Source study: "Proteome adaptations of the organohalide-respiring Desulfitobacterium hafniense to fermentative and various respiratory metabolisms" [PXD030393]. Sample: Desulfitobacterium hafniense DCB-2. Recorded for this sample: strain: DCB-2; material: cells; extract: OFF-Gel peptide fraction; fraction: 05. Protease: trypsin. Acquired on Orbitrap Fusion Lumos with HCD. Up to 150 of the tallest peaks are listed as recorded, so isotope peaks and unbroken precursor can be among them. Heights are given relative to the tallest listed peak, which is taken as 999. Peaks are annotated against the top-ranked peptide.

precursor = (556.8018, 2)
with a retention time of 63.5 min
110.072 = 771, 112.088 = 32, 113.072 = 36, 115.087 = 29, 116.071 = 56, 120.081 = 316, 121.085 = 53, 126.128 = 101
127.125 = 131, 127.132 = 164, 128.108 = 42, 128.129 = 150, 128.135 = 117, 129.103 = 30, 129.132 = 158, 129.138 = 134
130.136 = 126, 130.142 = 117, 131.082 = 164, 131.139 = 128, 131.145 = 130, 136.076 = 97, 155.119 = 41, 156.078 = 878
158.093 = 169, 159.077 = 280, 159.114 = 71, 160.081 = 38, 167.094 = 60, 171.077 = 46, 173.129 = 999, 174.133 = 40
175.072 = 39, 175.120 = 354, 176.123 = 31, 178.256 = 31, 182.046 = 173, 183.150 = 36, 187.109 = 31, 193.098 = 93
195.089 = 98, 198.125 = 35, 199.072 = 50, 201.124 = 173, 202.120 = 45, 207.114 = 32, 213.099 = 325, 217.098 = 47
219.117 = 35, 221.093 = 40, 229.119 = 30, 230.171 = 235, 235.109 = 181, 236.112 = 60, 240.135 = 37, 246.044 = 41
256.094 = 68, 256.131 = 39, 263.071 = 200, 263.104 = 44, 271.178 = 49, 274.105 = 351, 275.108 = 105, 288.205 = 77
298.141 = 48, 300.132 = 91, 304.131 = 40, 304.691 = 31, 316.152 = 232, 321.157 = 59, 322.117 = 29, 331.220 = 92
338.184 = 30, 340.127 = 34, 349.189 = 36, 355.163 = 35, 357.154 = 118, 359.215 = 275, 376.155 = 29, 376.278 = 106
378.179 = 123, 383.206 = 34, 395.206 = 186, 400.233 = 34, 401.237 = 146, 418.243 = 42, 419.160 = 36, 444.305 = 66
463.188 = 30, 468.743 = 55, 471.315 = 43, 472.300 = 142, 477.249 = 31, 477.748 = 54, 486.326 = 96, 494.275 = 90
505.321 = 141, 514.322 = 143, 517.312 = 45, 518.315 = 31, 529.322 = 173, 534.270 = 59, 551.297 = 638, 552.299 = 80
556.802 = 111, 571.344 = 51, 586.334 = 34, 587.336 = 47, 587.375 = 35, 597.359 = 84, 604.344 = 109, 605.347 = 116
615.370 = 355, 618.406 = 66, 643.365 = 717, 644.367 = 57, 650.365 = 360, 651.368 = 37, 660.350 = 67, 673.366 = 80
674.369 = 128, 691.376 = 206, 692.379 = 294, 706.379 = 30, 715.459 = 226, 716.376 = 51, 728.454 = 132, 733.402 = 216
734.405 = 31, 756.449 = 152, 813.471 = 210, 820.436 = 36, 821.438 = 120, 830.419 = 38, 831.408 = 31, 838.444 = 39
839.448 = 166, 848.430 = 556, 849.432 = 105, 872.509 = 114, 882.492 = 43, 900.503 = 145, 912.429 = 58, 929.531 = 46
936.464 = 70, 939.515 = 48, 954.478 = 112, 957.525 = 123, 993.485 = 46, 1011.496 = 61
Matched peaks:
imm. H: 110.072
reporter: 126.128
reporter: 127.125
reporter: 127.132
reporter: 128.129
reporter: 128.135
reporter: 129.132
reporter: 129.138
reporter: 130.136
reporter: 130.142
reporter: 131.139
reporter: 131.145
y1: 156.078
y2-H2O: 195.089
y2: 213.099
intact tag: 230.171
y3: 300.132
y7^2+: 321.157
a1: 331.220
y4: 357.154
b1: 359.215
a2: 444.305
b2: 472.300
b3: 529.322
prec^2+: 556.802
a4: 615.370
b4: 643.365
b4 isotope: 644.367
a5: 728.454
b5: 756.449
b6: 813.471
a7: 872.509
b7-H2O: 882.492
b7: 900.503
a8: 929.531
b8-H2O: 939.515
b8: 957.525
Possible peptides:
- [TMT6plex]-EIGNIGSGH: secure
Modifications: a TMT 6/10/11-plex tag on the N-terminus
Chemical formula: C44[13C]4H78N13[15N]O16
Precursor mass error: +5.9 ppm
Share of listed intensity explained: 38%
Cleavages seen: 8 of 8
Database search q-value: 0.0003
From protein: CheC, inhibitor of MCP methylation (Dhaf_4130, B8FTP7)
Protein positions: 13-21
Species: Desulfitobacterium hafniense
Peptide ends: one end was not made by the enzyme
Order taken from the database: none